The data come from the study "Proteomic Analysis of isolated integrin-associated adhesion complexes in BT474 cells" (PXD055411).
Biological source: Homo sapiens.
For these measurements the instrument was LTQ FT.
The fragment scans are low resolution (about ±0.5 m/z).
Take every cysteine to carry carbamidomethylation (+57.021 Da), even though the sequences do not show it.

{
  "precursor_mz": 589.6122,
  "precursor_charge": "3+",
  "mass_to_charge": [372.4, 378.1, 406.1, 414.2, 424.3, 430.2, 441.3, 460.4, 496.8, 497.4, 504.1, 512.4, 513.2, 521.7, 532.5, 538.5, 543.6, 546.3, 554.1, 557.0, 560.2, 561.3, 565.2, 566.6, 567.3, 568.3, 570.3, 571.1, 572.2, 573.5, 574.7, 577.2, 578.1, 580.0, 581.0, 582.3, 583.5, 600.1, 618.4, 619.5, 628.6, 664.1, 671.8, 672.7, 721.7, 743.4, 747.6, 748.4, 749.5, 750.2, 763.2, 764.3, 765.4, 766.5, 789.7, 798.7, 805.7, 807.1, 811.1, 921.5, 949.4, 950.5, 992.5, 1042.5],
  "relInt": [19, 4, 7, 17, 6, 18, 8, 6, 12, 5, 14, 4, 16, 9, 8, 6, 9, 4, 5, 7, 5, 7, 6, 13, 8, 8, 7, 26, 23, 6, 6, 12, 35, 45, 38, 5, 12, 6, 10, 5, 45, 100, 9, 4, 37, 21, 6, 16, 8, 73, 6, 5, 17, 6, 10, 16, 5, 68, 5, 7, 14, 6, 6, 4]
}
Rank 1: GPNGDAGRP[Oxidation]GEPGLM[Oxidation]GPR
Conf.: more likely than not, 70%
Runners-up: GPNGDAGRP[Oxidation]GEP[Oxidation]GLMGPR (less likely, 25%)
The site of the modification is ambiguous.
Fragment assignments (best match): 664.1 y13++, 750.2 y15++, 807.1 y16++, 628.6 y12++, 721.7 y14++, 743.4 y7, 372.4 y7++, 748.4 b16++, 521.7 y10++, 441.3 b5, 561.3 b12++, 600.1 y11++, 1042.5 y10, 512.4 b6